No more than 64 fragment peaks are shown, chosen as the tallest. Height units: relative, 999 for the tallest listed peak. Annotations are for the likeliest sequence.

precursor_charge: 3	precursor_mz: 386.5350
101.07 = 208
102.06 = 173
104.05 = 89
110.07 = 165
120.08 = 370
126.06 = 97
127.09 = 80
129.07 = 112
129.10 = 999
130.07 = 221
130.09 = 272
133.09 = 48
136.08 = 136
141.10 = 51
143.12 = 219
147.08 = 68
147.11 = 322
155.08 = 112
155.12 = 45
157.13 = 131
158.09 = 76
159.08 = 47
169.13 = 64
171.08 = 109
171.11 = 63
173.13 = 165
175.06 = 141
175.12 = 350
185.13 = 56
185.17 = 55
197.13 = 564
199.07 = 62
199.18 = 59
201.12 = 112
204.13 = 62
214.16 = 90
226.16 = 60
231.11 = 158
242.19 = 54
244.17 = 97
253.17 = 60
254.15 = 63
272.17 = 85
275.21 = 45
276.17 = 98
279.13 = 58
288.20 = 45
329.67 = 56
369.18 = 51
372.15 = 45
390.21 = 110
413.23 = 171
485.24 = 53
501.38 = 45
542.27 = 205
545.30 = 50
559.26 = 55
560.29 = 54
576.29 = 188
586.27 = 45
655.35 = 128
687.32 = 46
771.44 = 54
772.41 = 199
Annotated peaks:
175.12: y_1
101.07: a_1
542.27: y_4
102.06: immonium E
413.23: y_3
110.07: immonium H
655.35: y_5
276.17: y_2
158.09: y_1-NH3
199.07: b_2-NH3
485.24: b_5-H2O
372.15: b_4-H2O
Possible sequences:
#1 QSSSLLEHTR 0.99
PTMs: none | Bonds covered: 5 of 9 | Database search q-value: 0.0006 | Organism: Mus musculus | Order not shown by the fragments: Q1-L5

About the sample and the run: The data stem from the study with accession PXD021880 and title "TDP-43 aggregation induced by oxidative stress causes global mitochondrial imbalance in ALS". Sample origin: Mus musculus. The digesting enzyme was trypsin. Measurements were performed with Q Exactive HF as the instrument. Multiply charged fragments may be listed at their singly charged m/z, since the data were charge-deconvoluted.